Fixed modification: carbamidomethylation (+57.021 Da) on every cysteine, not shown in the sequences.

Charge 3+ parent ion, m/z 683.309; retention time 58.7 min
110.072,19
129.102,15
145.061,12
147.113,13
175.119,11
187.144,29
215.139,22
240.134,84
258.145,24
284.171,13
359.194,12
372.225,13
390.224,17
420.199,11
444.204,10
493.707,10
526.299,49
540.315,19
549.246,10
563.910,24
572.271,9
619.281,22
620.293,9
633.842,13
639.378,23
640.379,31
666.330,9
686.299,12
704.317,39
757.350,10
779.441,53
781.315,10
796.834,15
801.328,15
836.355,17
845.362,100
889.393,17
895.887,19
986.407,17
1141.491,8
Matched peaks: immonium H (110.07); y1-H2O (129.10); b1 (145.06); y1 (147.11); internal-LT-CO (187.14); internal-LT (215.14); b2-H2O (240.13); b2 (258.15); y2 (284.17); b3 (359.19); internal-PGGHA (420.20); y3 (444.20); y8-H2O++ (493.71); y15+++ (563.91); y5 (704.32); y14++ (796.83); y15-H2O++ (836.36); y15++ (845.36); y7 (889.39); y16++ (895.89); y8-H2O (986.41); y9 (1141.49)
Suggested sequence: (carb)-TLTPGGHAEHDGQPYCHK - near certain
Modifications: carbamylation on the N-terminus; Chemical formula: C86H126N28O29S; Bonds covered: 10 of 17; Taxon: Homo sapiens; Measured neutral mass: 2046.905 Da

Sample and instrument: Sample from Homo sapiens. The sample: material: cell line; strain: SNU119. Digestion of the proteins employed trypsin. Acquired with HCD fragmentation.